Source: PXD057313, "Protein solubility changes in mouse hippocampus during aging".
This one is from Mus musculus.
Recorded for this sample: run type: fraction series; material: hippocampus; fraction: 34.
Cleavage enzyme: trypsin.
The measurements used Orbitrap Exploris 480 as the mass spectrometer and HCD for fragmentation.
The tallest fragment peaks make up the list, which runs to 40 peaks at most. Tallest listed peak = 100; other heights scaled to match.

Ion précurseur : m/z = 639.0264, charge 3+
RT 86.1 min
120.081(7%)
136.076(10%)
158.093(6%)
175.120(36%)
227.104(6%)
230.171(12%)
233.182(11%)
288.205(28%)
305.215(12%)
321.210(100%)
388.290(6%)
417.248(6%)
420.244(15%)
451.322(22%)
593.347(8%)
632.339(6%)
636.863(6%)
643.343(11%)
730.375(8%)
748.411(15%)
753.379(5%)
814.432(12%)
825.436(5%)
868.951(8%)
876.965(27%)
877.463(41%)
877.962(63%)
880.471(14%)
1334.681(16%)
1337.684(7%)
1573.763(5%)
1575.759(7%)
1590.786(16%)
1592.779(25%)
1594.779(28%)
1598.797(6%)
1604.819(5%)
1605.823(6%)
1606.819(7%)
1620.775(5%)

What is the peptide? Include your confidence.
(+304.21)-DGFEK(+304.21)SPEELR (90%)

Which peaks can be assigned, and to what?
immonium F = 120.081; y1-NH3 = 158.093; y1 = 175.120; y2 = 288.205; whole tag = 305.215; y3 = 417.248; b1 = 420.244; b5++ = 593.347; b6++ = 636.863; y5 = 643.343; y6 = 730.375; y10++ = 748.411; b4 = 753.379; b9++ = 814.432

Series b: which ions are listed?
b1, b4, b5, b6 and b9.